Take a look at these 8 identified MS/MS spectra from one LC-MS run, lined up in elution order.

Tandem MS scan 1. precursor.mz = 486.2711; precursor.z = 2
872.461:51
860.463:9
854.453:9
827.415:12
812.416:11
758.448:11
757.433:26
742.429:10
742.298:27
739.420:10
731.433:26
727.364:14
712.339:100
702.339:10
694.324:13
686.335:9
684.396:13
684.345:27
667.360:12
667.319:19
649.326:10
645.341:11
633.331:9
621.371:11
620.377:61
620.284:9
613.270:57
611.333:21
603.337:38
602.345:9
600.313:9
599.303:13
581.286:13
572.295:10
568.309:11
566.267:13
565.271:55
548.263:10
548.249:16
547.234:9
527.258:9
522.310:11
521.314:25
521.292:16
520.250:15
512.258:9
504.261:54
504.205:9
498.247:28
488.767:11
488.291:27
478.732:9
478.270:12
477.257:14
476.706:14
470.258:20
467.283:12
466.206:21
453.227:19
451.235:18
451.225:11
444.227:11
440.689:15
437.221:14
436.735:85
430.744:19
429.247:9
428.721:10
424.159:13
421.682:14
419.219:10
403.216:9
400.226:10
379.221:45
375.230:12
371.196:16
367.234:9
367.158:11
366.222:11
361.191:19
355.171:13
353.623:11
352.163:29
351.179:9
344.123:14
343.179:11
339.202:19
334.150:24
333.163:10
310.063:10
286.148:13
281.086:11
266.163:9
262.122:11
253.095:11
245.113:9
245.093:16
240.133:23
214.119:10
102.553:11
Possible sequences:
* VDHVNFIK (confidence 99%)
Molecular formula: C45H70N12O12
Calculated mass: 970.5236 Da
Precursor mass error: +4.1 ppm
Explained intensity: 36%
Measured neutral mass: 970.528 Da
Explained peaks: [(521.314, "y4"), (620.377, "y5"), (757.433, "y6"), (379.221, "y6²⁺"), (872.461, "y7"), (436.735, "y7²⁺"), (352.163, "b3"), (451.225, "b4"), (565.271, "b5"), (712.339, "b6"), (854.453, "y7-H2O"), (334.150, "b3-H2O"), (548.249, "b5-NH3"), (694.324, "b6-H2O"), (684.345, "a6"), (477.257, "parent-H2O²⁺"), (351.179, "internal HVN"), (466.206, "internal DHVN"), (498.247, "internal HVNF")]

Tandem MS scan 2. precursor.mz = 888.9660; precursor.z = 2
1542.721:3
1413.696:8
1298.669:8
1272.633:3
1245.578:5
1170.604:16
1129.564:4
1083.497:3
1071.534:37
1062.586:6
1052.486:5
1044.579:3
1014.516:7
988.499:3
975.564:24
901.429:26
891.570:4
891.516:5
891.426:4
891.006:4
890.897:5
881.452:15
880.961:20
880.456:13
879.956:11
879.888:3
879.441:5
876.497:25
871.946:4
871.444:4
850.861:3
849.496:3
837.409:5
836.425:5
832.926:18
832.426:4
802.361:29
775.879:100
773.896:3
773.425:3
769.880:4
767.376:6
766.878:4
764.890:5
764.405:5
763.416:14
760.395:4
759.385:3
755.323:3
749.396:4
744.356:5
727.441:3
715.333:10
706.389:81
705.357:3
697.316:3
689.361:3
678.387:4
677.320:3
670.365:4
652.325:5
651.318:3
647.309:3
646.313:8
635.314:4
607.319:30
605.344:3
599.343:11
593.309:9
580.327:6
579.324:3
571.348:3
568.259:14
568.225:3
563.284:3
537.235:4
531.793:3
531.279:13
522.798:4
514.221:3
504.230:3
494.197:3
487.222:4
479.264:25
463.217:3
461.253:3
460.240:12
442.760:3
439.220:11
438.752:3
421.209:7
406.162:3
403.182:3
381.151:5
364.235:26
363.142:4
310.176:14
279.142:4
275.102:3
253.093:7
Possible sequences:
* LLHDQVGIVSFEEYK (confidence 99%)
Molecular formula: C82H125N19O25
Calculated mass: 1775.9094 Da
Precursor mass error: +4.5 ppm
Explained intensity: 68%
Measured neutral mass: 1775.917 Da
Explained peaks: [(310.176, "y2"), (439.220, "y3"), (568.259, "y4"), (715.333, "y5"), (802.361, "y6"), (901.429, "y7"), (1014.516, "y8"), (1071.534, "y9"), (1170.604, "y10"), (1298.669, "y11"), (1413.696, "y12"), (775.879, "y13²⁺"), (832.426, "y14²⁺"), (364.235, "b3"), (479.264, "b4"), (607.319, "b5"), (706.389, "b6"), (763.416, "b7"), (876.497, "b8"), (438.752, "b8²⁺"), (975.564, "b9"), (1062.586, "b10"), (531.793, "b10²⁺"), (605.344, "b11²⁺"), (421.209, "y3-H2O"), (697.316, "y5-H2O"), (766.878, "y13-H2O²⁺"), (767.376, "y13-NH3²⁺"), (461.253, "b4-H2O"), (689.361, "b6-NH3"), (1044.579, "b10-H2O"), (522.798, "b10-H2O²⁺"), (579.324, "a5"), (879.956, "parent-H2O²⁺"), (880.456, "parent-NH3²⁺"), (253.093, "internal HD"), (381.151, "internal HDQ"), (406.162, "internal FEE"), (463.217, "internal VSFE"), (880.961, "parent-NH3²⁺ iso1")]

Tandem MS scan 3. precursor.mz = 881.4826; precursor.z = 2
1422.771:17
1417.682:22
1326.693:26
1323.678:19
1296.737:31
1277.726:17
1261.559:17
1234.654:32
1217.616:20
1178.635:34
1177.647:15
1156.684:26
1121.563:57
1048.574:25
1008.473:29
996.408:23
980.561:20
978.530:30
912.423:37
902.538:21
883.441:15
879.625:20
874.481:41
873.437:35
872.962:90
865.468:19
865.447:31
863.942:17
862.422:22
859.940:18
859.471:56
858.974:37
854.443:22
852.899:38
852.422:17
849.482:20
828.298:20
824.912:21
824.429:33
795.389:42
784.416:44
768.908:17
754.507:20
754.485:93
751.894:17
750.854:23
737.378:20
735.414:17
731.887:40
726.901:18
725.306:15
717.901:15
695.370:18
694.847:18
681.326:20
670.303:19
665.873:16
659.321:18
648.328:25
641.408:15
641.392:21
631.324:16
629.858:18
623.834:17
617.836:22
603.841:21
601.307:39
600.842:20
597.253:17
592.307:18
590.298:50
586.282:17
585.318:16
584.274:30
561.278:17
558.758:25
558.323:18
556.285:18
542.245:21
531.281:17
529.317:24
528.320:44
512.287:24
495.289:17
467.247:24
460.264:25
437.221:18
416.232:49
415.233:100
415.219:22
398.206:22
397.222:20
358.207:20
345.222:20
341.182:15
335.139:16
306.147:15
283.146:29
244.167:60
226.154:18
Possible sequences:
* YFRPTEVDLLIGNPK (confidence 99%)
Molecular formula: C82H128N20O23
Calculated mass: 1760.9461 Da
Precursor mass error: +2.6 ppm
Explained intensity: 30%
Measured neutral mass: 1760.951 Da
Explained peaks: [(244.167, "y2"), (358.207, "y3"), (415.233, "y4"), (528.320, "y5"), (641.392, "y6"), (754.485, "y7"), (467.247, "b3"), (1008.473, "b8"), (1121.563, "b9"), (561.278, "b9²⁺"), (1234.654, "b10"), (617.836, "b10²⁺"), (226.154, "y2-H2O"), (341.182, "y3-NH3"), (397.222, "y4-H2O"), (398.206, "y4-NH3"), (1277.726, "y12-H2O"), (717.901, "y13-NH3²⁺"), (1217.616, "b10-NH3"), (283.146, "a2"), (872.962, "parent-NH3²⁺"), (542.245, "internal PTEVD")]

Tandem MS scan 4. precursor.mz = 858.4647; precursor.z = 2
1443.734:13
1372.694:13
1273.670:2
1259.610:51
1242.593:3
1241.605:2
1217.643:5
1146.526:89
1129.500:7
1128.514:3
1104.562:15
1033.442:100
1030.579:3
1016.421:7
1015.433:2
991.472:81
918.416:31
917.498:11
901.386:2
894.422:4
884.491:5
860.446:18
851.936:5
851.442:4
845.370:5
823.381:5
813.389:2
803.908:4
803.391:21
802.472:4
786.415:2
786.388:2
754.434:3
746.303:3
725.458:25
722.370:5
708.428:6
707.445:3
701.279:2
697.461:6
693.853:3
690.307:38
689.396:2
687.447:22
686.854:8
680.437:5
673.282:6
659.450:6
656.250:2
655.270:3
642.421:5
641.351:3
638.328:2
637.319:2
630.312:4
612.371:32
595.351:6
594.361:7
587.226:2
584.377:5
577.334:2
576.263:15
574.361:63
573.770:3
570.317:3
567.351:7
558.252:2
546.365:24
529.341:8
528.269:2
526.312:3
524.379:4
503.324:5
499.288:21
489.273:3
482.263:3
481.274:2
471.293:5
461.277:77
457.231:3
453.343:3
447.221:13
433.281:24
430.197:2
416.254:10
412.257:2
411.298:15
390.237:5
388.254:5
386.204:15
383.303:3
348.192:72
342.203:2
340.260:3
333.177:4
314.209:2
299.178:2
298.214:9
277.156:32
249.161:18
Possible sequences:
* ILSGQLIPAGEFDEVK (confidence 90%)
Molecular formula: C78H126N18O25
Calculated mass: 1714.9142 Da
Precursor mass error: +0.4 ppm
Explained intensity: 19%
Measured neutral mass: 1714.915 Da
Explained peaks: [(637.319, "y5"), (823.381, "y7"), (894.422, "y8"), (991.472, "y9"), (1104.562, "y10"), (1217.643, "y11"), (314.209, "b3"), (499.288, "b5"), (612.371, "b6"), (725.458, "b7"), (481.274, "b5-H2O"), (482.263, "b5-NH3"), (594.361, "b6-H2O"), (595.351, "b6-NH3"), (707.445, "b7-H2O"), (708.428, "b7-NH3"), (471.293, "a5"), (584.377, "a6"), (697.461, "a7")]

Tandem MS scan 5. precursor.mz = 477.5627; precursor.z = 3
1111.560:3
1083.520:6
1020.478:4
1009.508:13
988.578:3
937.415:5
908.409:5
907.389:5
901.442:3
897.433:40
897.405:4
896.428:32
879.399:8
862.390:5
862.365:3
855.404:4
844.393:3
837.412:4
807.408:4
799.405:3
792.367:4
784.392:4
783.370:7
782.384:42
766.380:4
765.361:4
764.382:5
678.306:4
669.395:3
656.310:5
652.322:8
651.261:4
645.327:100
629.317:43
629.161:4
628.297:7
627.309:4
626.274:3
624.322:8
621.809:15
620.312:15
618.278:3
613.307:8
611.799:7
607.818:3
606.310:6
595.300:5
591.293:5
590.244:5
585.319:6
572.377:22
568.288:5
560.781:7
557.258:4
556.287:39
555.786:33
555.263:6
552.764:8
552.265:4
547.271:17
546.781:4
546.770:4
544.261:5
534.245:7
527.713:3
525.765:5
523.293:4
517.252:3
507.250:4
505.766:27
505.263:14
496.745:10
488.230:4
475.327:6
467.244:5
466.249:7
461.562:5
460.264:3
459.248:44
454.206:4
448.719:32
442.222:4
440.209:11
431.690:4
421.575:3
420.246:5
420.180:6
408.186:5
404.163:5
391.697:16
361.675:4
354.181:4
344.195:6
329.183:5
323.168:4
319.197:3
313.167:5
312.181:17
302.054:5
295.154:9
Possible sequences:
* [Acetyl]-MFTINHWFHR (confidence 99%)
Molecular formula: C68H91N19O14S
Calculated mass: 1429.6714 Da
Precursor mass error: -3.6 ppm
Explained intensity: 55%
Measured neutral mass: 1429.666 Da
Explained peaks: [(312.181, "y2"), (459.248, "y3"), (645.327, "y4"), (323.168, "y4²⁺"), (782.384, "y5"), (391.697, "y5²⁺"), (896.428, "y6"), (448.719, "y6²⁺"), (1009.508, "y7"), (505.263, "y7²⁺"), (555.786, "y8²⁺"), (629.317, "y9²⁺"), (295.154, "y2-NH3"), (442.222, "y3-NH3"), (628.297, "y4-NH3"), (765.361, "y5-NH3"), (879.399, "y6-NH3"), (440.209, "y6-NH3²⁺"), (496.745, "y7-NH3²⁺"), (546.781, "y8-H2O²⁺"), (547.271, "y8-NH3²⁺"), (620.312, "y9-H2O²⁺"), (404.163, "b3-H2O"), (517.252, "b4-H2O"), (329.183, "internal TIN"), (556.287, "y8²⁺ iso1")]

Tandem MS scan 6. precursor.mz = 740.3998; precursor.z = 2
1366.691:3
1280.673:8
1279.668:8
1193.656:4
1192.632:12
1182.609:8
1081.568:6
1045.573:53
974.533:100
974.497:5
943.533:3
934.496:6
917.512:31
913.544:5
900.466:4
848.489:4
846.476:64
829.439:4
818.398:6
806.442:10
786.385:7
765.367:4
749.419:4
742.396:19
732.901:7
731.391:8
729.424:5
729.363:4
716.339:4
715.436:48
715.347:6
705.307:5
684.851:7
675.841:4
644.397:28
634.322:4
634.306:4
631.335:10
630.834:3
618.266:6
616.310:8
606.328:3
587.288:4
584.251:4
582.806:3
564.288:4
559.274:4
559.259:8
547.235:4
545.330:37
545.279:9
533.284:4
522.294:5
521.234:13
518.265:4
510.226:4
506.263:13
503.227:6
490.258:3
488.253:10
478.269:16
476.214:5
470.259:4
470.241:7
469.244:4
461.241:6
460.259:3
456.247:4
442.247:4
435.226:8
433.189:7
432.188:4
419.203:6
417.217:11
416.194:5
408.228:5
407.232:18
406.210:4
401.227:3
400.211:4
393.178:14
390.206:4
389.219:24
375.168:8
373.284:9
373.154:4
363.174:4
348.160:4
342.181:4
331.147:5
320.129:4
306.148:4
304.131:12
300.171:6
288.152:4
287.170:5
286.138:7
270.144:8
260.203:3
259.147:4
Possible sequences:
* LSSFAGAMAVGDLIK (confidence 99%)
Molecular formula: C66H110N16O20S
Calculated mass: 1478.7803 Da
Precursor mass error: +3.2 ppm
Explained intensity: 61%
Measured neutral mass: 1478.785 Da
Explained peaks: [(373.284, "y3"), (545.330, "y5"), (644.397, "y6"), (715.436, "y7"), (846.476, "y8"), (917.512, "y9"), (974.533, "y10"), (1045.573, "y11"), (1192.632, "y12"), (1279.668, "y13"), (1366.691, "y14"), (288.152, "b3"), (435.226, "b4"), (506.263, "b5"), (634.322, "b7"), (765.367, "b8"), (829.439, "y8-NH3"), (631.335, "y13-H2O²⁺"), (270.144, "b3-H2O"), (417.217, "b4-H2O"), (488.253, "b5-H2O"), (545.279, "b6-H2O"), (616.310, "b7-H2O"), (818.398, "b9-H2O"), (407.232, "a4"), (478.269, "a5"), (606.328, "a7"), (731.391, "parent-H2O²⁺"), (286.138, "internal GDL"), (306.148, "internal SFA"), (393.178, "internal SSFA"), (1280.673, "y13 iso1")]
Likely co-fragmented peptide: IWTFQGNLVFEK, charge 2, m/z 741.40; its peaks: b2 300.171, y4 522.294, y6 749.419, y7 806.442, y8 934.496, y9 1081.568, y10 1182.609

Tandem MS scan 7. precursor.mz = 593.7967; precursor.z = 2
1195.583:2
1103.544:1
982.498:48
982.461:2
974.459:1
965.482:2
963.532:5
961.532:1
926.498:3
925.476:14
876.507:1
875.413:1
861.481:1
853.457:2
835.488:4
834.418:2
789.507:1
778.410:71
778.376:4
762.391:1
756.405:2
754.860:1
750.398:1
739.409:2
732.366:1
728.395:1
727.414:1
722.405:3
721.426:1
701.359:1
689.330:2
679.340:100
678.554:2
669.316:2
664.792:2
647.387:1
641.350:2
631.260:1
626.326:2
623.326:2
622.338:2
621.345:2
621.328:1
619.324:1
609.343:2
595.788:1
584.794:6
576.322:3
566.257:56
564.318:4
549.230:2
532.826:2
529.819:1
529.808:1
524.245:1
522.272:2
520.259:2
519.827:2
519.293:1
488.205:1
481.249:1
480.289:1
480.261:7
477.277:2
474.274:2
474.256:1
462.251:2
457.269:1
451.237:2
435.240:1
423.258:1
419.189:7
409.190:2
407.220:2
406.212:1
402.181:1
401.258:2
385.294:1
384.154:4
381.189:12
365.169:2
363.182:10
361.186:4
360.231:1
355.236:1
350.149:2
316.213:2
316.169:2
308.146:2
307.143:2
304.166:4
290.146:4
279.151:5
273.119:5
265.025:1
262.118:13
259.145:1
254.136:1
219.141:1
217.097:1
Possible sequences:
* GFGFVLFEDR (confidence 99%)
Molecular formula: C57H79N13O15
Calculated mass: 1185.5819 Da
Precursor mass error: -2.5 ppm
Explained intensity: 68%
Measured neutral mass: 1185.579 Da
Explained peaks: [(290.146, "y2"), (419.189, "y3"), (566.257, "y4"), (679.340, "y5"), (778.410, "y6"), (925.476, "y7"), (982.498, "y8"), (262.118, "b3"), (409.190, "b4"), (621.345, "b6"), (273.119, "y2-NH3"), (549.230, "y4-NH3"), (965.482, "y8-NH3"), (750.398, "b7-H2O"), (381.189, "a4"), (584.794, "parent-H2O²⁺"), (304.166, "internal GFV"), (360.231, "internal FVL"), (451.237, "internal FGFV")]

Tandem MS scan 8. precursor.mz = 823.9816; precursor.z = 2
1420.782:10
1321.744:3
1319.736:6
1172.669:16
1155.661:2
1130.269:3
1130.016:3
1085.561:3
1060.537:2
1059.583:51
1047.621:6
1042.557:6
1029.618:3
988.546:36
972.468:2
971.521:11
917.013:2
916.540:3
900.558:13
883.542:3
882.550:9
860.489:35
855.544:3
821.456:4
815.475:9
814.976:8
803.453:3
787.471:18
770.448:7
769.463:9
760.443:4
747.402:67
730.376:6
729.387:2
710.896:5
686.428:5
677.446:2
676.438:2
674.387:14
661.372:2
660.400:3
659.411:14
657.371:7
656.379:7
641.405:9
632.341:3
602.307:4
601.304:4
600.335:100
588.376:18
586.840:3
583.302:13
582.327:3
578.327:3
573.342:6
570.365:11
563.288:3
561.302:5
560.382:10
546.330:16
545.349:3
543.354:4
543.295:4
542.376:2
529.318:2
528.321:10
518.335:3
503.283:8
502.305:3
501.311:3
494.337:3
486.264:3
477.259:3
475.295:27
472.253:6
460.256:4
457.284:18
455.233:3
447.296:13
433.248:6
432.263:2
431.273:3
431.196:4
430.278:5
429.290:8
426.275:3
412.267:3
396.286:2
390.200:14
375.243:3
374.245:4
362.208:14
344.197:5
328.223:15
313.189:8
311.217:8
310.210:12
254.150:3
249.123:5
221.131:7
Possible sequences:
* ILTFLAQLFPLNEK (confidence 99%)
Molecular formula: C80H127N17O20
Calculated mass: 1645.9443 Da
Precursor mass error: +2.6 ppm
Explained intensity: 74%
Measured neutral mass: 1645.949 Da
Explained peaks: [(390.200, "y3"), (503.283, "y4"), (600.335, "y5"), (747.402, "y6"), (860.489, "y7"), (988.546, "y8"), (1059.583, "y9"), (1172.669, "y10"), (586.840, "y10²⁺"), (1319.736, "y11"), (1420.782, "y12"), (710.896, "y12²⁺"), (328.223, "b3"), (475.295, "b4"), (588.376, "b5"), (659.411, "b6"), (787.471, "b7"), (900.558, "b8"), (1047.621, "b9"), (582.327, "y5-H2O"), (729.387, "y6-H2O"), (730.376, "y6-NH3"), (971.521, "y8-NH3"), (1042.557, "y9-NH3"), (578.327, "y10-NH3²⁺"), (310.210, "b3-H2O"), (457.284, "b4-H2O"), (570.365, "b5-H2O"), (641.405, "b6-H2O"), (769.463, "b7-H2O"), (770.448, "b7-NH3"), (882.550, "b8-H2O"), (1029.618, "b9-H2O"), (447.296, "a4"), (560.382, "a5"), (814.976, "parent-H2O²⁺"), (249.123, "internal TF"), (313.189, "internal LAQ"), (344.197, "internal LTF-H2O"), (362.208, "internal LTF"), (433.248, "internal TFLA"), (460.256, "internal FLAQ"), (472.253, "internal FPLN"), (815.475, "parent-H2O²⁺ iso1")]

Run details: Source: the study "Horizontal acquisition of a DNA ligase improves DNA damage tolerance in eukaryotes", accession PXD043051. The origin of the sample is Adineta vaga. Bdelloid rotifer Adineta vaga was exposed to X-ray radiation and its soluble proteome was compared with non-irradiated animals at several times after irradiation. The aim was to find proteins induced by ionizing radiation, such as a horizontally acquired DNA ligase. Sample conditions: material: whole animal soluble protein extract. Proteins were cut into peptides with trypsin. The mass spectrometer used for acquisition was timsTOF Pro.